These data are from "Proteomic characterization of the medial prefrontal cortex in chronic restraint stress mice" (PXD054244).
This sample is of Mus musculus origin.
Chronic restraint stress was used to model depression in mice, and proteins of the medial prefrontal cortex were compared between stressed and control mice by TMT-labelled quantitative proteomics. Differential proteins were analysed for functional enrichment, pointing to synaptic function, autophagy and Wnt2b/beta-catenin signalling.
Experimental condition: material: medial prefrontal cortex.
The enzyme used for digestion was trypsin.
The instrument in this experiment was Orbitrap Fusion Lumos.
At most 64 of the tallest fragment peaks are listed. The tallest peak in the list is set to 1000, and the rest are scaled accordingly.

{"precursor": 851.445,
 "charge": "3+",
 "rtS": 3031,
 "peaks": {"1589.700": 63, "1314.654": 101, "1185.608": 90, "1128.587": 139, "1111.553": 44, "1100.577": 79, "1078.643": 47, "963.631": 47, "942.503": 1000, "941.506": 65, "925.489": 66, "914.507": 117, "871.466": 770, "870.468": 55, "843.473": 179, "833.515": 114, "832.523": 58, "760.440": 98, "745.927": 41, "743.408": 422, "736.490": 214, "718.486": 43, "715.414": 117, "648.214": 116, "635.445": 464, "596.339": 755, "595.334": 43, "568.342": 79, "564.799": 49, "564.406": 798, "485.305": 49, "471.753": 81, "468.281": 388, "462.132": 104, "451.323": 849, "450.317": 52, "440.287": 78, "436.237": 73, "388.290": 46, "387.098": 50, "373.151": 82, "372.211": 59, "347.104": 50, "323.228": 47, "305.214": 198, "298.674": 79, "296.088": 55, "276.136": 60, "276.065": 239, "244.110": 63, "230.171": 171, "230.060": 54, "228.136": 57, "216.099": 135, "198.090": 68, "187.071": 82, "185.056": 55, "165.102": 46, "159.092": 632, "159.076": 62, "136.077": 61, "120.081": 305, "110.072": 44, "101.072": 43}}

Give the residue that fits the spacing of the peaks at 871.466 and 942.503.
A residue mass of 71.037, that of alanine (A), matches the observed gap of 71.037.

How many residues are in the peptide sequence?
The peptide is 16 residues long.

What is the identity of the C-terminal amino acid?
Lysine, symbol K.

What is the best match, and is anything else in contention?
[TMTpro]-YQFQAWGEC[Carbamidomethyl]DLNTALK[TMTpro] (0.99)

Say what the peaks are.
{"451.323": "y1", "564.406": "y2", "635.445": "y3", "736.490": "y4", "963.631": "y6", "1078.643": "y7", "468.281": "b1", "596.339": "b2", "743.408": "b3", "871.466": "b4", "942.503": "b5", "1128.587": "b6", "1185.608": "b7", "1314.654": "b8", "1589.700": "b10", "718.486": "y4-H2O", "832.523": "y5-H2O", "833.515": "y5-NH3", "925.489": "b5-NH3", "1111.553": "b6-NH3", "440.287": "a1", "568.342": "a2", "715.414": "a3", "843.473": "a4", "914.507": "a5", "159.076": "int GE-CO", "187.071": "int GE", "198.090": "int NT-H2O", "216.099": "int NT", "228.136": "int LN", "244.110": "int WG", "276.065": "int C[Carbamidomethyl]D", "276.136": "int QF", "347.104": "int GEC[Carbamidomethyl]", "373.151": "int WGE", "462.132": "int GEC[Carbamidomethyl]D", "101.072": "imm(Q)", "120.081": "imm(F)", "136.077": "imm(Y)", "159.092": "imm(W)", "305.214": "intact tag"}

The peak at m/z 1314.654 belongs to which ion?
m/z 1314.654, ion b8, the first 8 residues (YQFQAWGE), charge 1+.

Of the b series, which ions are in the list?
b1, b2, b3, b4, b5, b6, b7, b8 and b10.

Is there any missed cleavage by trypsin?
None.

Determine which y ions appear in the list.
y1, y2, y3, y4, y6 and y7.